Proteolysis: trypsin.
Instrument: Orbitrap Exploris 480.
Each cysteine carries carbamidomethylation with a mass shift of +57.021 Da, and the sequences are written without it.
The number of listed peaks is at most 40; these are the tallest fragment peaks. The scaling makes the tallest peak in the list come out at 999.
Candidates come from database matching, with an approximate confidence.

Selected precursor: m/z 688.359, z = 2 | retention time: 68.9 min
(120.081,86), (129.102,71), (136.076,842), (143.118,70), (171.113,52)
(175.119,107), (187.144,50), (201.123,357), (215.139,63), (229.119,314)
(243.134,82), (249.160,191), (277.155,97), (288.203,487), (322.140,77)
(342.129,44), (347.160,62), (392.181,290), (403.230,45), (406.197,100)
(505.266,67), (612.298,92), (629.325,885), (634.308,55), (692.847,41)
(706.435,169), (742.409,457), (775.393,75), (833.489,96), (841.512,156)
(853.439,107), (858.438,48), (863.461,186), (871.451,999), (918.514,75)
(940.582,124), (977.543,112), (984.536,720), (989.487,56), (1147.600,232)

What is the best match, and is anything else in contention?
DLYIEIPEDIR (confidence 99%)

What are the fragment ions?
136.076  immonium Y
175.119  y1
201.123  a2
215.139  int. IE-CO
229.119  b2
243.134  int. IE
249.160  int. LY-CO
277.155  int. LY
288.203  y2
342.129  int. PED
392.181  b3
403.230  y3
406.197  int. YIE
505.266  b4
612.298  y5-NH3
629.325  y5
634.308  b5
742.409  y6
853.439  y7-H2O
871.451  y7
984.536  y8
1147.600  y9